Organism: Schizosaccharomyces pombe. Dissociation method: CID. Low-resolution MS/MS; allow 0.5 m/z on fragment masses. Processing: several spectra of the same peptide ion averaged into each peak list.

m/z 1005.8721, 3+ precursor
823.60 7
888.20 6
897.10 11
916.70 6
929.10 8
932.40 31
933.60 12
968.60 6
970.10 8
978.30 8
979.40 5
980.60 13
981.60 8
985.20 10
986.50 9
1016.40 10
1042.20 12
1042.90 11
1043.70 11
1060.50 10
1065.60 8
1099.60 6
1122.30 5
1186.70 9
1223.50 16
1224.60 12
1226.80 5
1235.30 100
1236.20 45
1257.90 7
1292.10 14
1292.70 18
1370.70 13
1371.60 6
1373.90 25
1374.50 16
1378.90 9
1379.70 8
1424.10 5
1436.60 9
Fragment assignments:
y7+: 932.40
y8+: 1060.50
y9+: 1223.50
y10+: 1370.70
y15++: 980.60
y16++: 1016.40
y17++: 1065.60
y18++: 1122.30
y19++: 1186.70
y20++: 1235.30
y21++: 1292.10
y22++: 1373.90
b16++: 897.10
b17++: 978.30
b18++: 1042.90
b23++: 1378.90
y7+ M+1: 933.60
y9+ M+1: 1224.60
y10+ M+1: 1371.60
Shortlist:
1. LGVYNPELVAPHLELFYQPWFEIIK (prob. 99%)
Mods: none; Molecular formula: C149H215N31O36; Theoretical neutral mass: 3014.5946 Da; Intensity explained: 60%; Backbone bonds with an ion: 13 of 24; Organism: Schizosaccharomyces pombe; Residues whose order the peaks leave open: L1-V3, P11-L15, P19-I23, I24-K25